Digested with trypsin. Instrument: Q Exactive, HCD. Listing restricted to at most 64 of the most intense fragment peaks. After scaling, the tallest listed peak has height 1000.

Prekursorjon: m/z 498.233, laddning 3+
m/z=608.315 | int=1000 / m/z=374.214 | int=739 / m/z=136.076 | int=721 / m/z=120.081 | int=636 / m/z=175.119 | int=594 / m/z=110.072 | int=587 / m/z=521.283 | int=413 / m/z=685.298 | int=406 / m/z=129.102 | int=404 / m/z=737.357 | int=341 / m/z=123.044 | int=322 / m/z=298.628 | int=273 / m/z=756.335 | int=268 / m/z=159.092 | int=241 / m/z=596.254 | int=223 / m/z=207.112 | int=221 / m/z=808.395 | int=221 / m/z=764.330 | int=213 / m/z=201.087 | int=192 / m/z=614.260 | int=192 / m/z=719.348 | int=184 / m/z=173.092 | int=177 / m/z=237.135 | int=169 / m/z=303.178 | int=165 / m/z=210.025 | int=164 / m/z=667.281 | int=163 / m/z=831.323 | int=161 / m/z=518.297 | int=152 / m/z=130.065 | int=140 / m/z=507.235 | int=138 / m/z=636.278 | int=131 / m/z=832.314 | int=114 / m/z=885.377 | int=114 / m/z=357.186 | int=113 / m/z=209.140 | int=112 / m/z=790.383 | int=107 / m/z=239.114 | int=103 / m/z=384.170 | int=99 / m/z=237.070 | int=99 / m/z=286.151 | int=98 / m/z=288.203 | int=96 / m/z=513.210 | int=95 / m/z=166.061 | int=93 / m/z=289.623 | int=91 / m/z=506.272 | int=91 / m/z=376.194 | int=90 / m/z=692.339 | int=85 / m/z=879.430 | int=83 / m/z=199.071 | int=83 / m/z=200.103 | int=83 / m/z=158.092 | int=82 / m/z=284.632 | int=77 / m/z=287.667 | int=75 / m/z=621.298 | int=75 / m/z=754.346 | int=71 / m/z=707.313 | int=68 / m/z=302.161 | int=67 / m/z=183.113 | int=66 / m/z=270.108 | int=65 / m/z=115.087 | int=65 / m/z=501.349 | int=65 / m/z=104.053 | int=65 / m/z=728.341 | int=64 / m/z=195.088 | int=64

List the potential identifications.
1. HVM(+15.99)ETAAESFAQR: near certain

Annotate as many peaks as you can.
imm(M) (104.053) | imm(H) (110.072) | imm(F) (120.081) | y1-NH3 (158.092) | int TA (173.092) | y1 (175.119) | int AQ (200.103) | int AE (201.087) | a2 (209.140) | b2 (237.135) | y2-NH3 (286.151) | b5-H2O(2+) (298.628) | y2 (303.178) | y3-NH3 (357.186) | y3 (374.214) | b3 (384.170) | b4 (513.210) | y4 (521.283) | b5-H2O (596.254) | y5 (608.315) | b5 (614.260) | b6-CH4SO (621.298) | b6-H2O (667.281) | b6 (685.298) | b7-CH4SO (692.339) | y6-H2O (719.348) | a7 (728.341) | y6 (737.357) | b7 (756.335) | y7-H2O (790.383) | y7 (808.395) | y8 (879.430) | b8 (885.377)
Another precursor seems to contribute: RKMWQGAEMSNR, charge 3, m/z 498.57; its peaks: y3 (376.194) | y4 (507.235) | y5 (636.278) | y6 (707.313)